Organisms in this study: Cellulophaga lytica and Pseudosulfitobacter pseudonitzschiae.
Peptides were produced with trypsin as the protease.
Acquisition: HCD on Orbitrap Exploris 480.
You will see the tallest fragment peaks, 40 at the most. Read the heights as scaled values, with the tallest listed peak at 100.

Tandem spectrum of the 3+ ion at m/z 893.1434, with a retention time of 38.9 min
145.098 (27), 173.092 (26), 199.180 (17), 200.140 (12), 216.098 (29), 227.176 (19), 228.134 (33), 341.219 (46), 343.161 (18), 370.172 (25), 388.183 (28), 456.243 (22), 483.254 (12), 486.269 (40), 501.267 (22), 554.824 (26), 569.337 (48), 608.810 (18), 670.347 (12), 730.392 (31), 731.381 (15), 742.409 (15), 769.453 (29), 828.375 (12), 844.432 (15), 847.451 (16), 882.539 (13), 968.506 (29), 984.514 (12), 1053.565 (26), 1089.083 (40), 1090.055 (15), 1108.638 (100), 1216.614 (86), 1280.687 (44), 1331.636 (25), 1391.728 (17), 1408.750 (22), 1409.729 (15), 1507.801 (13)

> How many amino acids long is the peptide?
26 residues in total.

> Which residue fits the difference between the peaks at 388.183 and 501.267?
The residue mass of leucine or isoleucine (L/I) is 113.084, which matches the gap of 113.084.

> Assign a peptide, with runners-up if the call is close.
* TASQIAGILEGEVQGDPEITVHTLAK (high)

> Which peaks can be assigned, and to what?
569.34: y5
769.45: y7
882.54: y8
1108.64: y10
554.82: y10²⁺
1280.69: y12
1408.75: y13
1507.80: y14
847.45: y16²⁺
968.51: y18²⁺
1053.57: y20²⁺
1089.08: y21²⁺
173.09: b2
388.18: b4
501.27: b5
742.41: b8
200.14: y2-H2O
1391.73: y13-NH3
370.17: b4-H2O
483.25: b5-H2O
145.10: a2
199.18: internal IL-CO
216.10: internal SQ
227.18: internal IL
228.13: internal VQ

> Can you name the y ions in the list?
y5, y7, y8, y10, y12, y13, y14, y16, y18, y20 and y21.